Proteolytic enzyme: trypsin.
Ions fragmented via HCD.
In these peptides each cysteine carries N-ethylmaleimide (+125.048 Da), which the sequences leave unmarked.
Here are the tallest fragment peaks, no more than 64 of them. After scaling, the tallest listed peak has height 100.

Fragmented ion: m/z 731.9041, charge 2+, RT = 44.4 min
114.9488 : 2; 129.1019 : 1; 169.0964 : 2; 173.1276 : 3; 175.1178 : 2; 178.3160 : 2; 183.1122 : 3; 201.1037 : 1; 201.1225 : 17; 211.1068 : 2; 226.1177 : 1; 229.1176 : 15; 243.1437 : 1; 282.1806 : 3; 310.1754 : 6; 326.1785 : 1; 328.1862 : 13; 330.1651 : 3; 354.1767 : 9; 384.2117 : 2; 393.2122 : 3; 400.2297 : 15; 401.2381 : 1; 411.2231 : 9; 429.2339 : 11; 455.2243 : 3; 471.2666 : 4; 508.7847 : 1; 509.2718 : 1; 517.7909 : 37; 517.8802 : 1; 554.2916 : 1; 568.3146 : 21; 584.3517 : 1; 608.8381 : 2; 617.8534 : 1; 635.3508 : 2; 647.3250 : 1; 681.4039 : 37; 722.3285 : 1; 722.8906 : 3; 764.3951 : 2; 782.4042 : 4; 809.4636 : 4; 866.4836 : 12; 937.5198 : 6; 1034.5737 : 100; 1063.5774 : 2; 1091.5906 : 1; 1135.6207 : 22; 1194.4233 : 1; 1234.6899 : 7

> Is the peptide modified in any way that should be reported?
No modification to report.

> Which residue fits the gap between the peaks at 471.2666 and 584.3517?
The residue mass of leucine or isoleucine (L/I) is 113.0841, which matches the gap of 113.0851.

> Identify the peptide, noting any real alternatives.
EVVTPAGQPLAPGAR
ID confidence: 99%
Close rivals: n/a

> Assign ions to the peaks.
169.0964 (internal PA), 175.1178 (y1), 201.1225 (a2), 211.1068 (b2-H2O), 226.1177 (internal QP), 229.1176 (b2), 282.1806 (internal PLA), 310.1754 (b3-H2O), 328.1862 (b3), 354.1767 (internal PAGQ), 400.2297 (y4), 401.2381 (a4), 411.2231 (b4-H2O), 429.2339 (b4), 471.2666 (y5), 509.2718 (y11-NH3^2+), 517.7909 (y11^2+), 568.3146 (y12^2+), 584.3517 (y6), 608.8381 (y13-H2O^2+), 617.8534 (y13^2+), 681.4039 (y7), 764.3951 (b8-H2O), 782.4042 (b8), 809.4636 (y8), 866.4836 (y9), 937.5198 (y10), 1034.5737 (y11), 1063.5774 (b11), 1135.6207 (y12), 1234.6899 (y13)

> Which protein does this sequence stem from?
Protein transport protein SEC23 (RHTO0S_10e00320g, A0A061B5L1, Rhodotorula toruloides), residues 466 to 480 (shared; other genes: 2).

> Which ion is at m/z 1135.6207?
The m/z 1135.6207 peak is y12, meaning the last 12 residues (TPAGQPLAPGAR), charge 1+.